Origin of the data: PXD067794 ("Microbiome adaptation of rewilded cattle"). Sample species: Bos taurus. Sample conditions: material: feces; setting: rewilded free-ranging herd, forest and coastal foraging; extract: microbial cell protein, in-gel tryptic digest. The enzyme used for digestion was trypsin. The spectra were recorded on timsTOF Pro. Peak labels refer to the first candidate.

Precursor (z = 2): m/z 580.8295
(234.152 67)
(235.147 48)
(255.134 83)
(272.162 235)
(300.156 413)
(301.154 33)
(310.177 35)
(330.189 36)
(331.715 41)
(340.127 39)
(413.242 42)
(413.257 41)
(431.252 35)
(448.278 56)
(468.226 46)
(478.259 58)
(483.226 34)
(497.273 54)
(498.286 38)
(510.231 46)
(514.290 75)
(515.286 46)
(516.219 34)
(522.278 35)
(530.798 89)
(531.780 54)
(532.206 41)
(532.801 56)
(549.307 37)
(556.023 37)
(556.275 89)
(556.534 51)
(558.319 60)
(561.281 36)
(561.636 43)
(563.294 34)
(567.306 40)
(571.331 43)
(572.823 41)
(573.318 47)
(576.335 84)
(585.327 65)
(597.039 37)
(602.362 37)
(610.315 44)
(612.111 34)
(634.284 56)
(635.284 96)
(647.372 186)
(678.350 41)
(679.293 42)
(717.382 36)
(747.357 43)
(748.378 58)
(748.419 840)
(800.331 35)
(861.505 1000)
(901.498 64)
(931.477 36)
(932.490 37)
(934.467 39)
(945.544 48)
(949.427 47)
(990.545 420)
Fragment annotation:
ion	m/z
y4	448.28
y5	576.34
y6	647.37
y7	748.42
y8	861.51
y8(2+)	431.25
y9	990.55
b2	300.16
b3	413.24
b4	514.29
b5	585.33
y5-H2O	558.32
b5-H2O	567.31
a2	272.16
internal-TAQ	301.15
Proposed sequence: [Carbamidomethyl]-LEITAQTISK
Probability: 85%
Modifications: carbamidomethylation on the N-terminus | Elemental formula: C50H89N13O18 | Theoretical neutral mass: 1159.6449 Da | Explained intensity: 61% | Backbone bonds with an ion: 6 of 9 | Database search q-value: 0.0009 | Protein match: Olfactomedin 4 (OLFM4, F1MVJ8) | Observed mass: 1159.644 Da